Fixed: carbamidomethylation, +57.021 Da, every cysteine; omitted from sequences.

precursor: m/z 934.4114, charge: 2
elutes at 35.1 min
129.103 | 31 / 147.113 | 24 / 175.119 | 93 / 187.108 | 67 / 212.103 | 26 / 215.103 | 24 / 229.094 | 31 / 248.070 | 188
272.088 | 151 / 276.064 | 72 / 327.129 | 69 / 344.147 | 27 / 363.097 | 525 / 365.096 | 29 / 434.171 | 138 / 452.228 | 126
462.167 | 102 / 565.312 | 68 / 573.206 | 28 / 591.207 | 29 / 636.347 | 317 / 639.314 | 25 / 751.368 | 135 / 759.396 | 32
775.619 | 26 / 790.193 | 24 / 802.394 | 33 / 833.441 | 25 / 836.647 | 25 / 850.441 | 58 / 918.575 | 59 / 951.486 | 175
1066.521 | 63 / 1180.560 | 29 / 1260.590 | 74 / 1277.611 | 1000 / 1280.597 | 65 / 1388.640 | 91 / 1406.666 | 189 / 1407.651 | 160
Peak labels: 175.119 [y1], 187.108 [int. DV-CO], 212.103 [int. PN], 215.103 [int. DV], 248.070 [b2], 276.064 [int. CD], 327.129 [int. PND], 344.147 [int. DVE], 363.097 [b3], 434.171 [a4], 452.228 [y3], 462.167 [b4], 565.312 [y4], 573.206 [b5-H2O], 591.207 [b5], 636.347 [y5], 639.314 [y11++], 751.368 [y6], 850.441 [y7], 951.486 [y8], 1066.521 [y9], 1180.560 [y10], 1260.590 [y11-NH3], 1277.611 [y11], 1388.640 [y12-H2O], 1406.666 [y12]
Proposed peptide: SCDVEPNDTVDALYNR
Conf.: confident, 99%
Other possibilities: nothing close
Modifications: only the fixed ones | Elemental formula: C76H118N22O31S | Precursor mass error: +1.5 ppm | Explained intensity: 84% | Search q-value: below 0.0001 | Species: Homo sapiens | Observed mass: 1866.808 Da | Stretches of unproven order: S1-C2, Y14-N15

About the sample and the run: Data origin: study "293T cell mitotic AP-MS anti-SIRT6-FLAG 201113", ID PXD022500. Origin (species): Homo sapiens. Enzyme used for proteolysis: trypsin. Acquisition: HCD on Q Exactive HF.